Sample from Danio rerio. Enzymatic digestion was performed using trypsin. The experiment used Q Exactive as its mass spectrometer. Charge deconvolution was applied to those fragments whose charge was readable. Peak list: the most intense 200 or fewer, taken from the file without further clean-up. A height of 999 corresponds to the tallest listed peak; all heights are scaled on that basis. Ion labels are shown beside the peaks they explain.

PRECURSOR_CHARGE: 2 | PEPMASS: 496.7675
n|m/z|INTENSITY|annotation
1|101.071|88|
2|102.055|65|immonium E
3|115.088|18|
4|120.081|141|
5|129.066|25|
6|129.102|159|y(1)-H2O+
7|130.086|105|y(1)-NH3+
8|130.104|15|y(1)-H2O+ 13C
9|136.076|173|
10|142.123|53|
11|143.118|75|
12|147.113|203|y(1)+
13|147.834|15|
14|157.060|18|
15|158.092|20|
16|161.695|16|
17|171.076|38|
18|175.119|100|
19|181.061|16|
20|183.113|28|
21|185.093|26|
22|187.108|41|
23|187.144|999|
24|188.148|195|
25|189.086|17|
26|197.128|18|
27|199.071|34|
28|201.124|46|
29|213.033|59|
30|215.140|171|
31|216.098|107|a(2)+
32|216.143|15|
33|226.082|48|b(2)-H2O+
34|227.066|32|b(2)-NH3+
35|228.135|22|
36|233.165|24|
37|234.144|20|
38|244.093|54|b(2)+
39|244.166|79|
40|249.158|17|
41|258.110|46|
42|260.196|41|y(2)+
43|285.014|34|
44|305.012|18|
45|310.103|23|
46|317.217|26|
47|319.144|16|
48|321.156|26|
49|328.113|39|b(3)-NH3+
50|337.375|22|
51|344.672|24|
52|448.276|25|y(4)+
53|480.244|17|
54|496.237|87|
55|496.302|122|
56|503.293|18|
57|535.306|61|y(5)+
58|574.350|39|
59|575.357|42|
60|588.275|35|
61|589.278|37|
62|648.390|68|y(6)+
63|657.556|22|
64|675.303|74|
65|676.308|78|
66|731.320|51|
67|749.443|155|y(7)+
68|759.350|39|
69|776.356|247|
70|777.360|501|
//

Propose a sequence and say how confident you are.
1) NETLSSTLK - 0.99